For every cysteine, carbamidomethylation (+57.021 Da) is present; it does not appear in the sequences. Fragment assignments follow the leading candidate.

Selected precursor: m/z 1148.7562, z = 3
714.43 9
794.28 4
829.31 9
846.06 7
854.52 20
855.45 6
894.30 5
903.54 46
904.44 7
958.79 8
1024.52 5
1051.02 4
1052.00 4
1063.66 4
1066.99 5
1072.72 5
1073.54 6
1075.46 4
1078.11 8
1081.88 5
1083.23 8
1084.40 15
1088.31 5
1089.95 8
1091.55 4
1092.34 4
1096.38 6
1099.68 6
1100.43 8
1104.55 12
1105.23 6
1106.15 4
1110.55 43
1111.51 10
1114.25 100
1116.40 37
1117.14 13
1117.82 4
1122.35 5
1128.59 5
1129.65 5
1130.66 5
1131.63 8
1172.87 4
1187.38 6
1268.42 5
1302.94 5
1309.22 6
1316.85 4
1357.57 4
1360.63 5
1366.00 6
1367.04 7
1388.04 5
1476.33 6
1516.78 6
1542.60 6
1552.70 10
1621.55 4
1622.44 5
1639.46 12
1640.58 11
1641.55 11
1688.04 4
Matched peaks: 714.43 (y7); 829.31 (y8); 854.52 (y16-H3PO4++ or y15++); 903.54 (y16++ or b17-H3PO4++); 1096.38 (b10); 1116.40 (precursor-H3PO4+++); 1268.42 (b12); 1621.55 (b15-H2O); 1639.46 (b15); 1640.58 (b15 iso1)
Hits:
#1 ELVGDTGS[Phospho]QEGDNEQPS[Phospho]GS[Phospho]ETEEDPSASPQK 0.20
#2 ELVGDTGS[Phospho]QEGDNEQPS[Phospho]GSET[Phospho]EEDPSASPQK 0.15
#3 ELVGDT[Phospho]GSQEGDNEQPS[Phospho]GS[Phospho]ETEEDPSASPQK 0.10
#4 ELVGDT[Phospho]GSQEGDNEQPS[Phospho]GSET[Phospho]EEDPSASPQK 0.10
These differ only in where the modification sits.
Precursor neutral mass: 3443.247 Da

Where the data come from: Taxonomy: Mus musculus. Sample conditions: material: hippocampus; time: 9 months of age; extract: TiO2-enriched phosphopeptides. Enzymatic digestion was performed using trypsin. Instrument = LTQ Orbitrap Elite; fragmentation = CID. Low-resolution MS/MS; allow 0.5 m/z on fragment masses.